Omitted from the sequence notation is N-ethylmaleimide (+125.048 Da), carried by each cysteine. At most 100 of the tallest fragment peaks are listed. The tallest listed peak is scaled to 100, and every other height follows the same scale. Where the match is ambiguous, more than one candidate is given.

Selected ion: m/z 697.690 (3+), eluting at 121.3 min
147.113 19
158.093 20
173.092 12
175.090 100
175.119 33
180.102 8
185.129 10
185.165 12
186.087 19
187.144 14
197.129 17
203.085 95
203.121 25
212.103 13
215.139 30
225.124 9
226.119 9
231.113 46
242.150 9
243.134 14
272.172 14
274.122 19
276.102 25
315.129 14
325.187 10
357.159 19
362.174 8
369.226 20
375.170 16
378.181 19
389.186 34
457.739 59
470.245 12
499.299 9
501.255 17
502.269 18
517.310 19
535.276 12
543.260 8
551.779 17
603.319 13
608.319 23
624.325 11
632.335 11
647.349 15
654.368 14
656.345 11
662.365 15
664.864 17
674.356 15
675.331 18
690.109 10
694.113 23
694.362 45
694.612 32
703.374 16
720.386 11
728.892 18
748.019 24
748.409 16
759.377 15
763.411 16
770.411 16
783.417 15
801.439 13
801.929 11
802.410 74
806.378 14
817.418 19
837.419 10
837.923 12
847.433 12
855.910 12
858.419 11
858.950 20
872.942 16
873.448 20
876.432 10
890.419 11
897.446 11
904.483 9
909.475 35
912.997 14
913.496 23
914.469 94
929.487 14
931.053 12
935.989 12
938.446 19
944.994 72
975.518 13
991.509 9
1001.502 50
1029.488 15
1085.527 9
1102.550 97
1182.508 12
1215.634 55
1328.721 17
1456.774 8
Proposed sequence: AMATIM[+15.9949]QIITSPNADNKQK - 0.99
Modified residues: oxidation on M6 | Molecular formula: C87H151N25O30S2 | Calculated monoisotopic mass: 2090.0500 Da | Share of listed intensity explained: 63% | Cleavages seen: 15 of 18 | Residues whose order the peaks leave open: A1-M2, N16-Q18
Interpreted peaks:
m/z 175.090: a2
m/z 1102.550: y10
m/z 203.085: b2
m/z 914.469: y8
m/z 802.410: y14(2+)
m/z 944.994: y17(2+)
m/z 457.739: y8(2+)
m/z 1215.634: y11
m/z 1001.502: y9
m/z 909.475: y16(2+)
m/z 389.186: int. IM[+15.9949]Q
m/z 215.139: int. TI
m/z 276.102: int. M[+15.9949]Q
m/z 608.319: y11(2+)
m/z 913.496: y17-CH4SO(2+) isotope
m/z 158.093: int. NA-CO
m/z 858.950: y15(2+)
m/z 274.122: b3
m/z 357.159: b4-H2O
m/z 186.087: int. NA
m/z 517.310: y4
m/z 817.418: y7
m/z 147.113: y1
m/z 728.892: y13(2+)
m/z 502.269: int. IM[+15.9949]QI
m/z 1328.721: y12
m/z 664.864: y12(2+)
m/z 197.129: int. TI-H2O
m/z 551.779: y10(2+)
m/z 501.255: y9(2+)
m/z 375.170: b4
m/z 703.374: y6
m/z 770.411: y14-CH4SO(2+)
m/z 187.144: int. TI-CO
m/z 912.997: y17-CH4SO(2+)
m/z 212.103: int. PN
m/z 173.092: int. AT
m/z 935.989: y17-H2O(2+)
m/z 470.245: b5-H2O
m/z 858.419: b8-H2O
m/z 656.345: y12-NH3(2+)
m/z 897.446: y8-NH3
m/z 632.335: y5
m/z 876.432: b8
m/z 242.150: int. QI
m/z 499.299: y4-H2O
m/z 1085.527: y10-NH3
m/z 1456.774: y13
m/z 362.174: int. TIM[+15.9949]
m/z 543.260: y10-NH3(2+)

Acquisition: Material from Drosophila melanogaster was analysed. The sample: strain: S2R+; material: cells; genotype: control knockdown (lacZ dsRNA). Proteins were proteolysed with trypsin. Spectra were recorded on Q Exactive Plus using HCD fragmentation.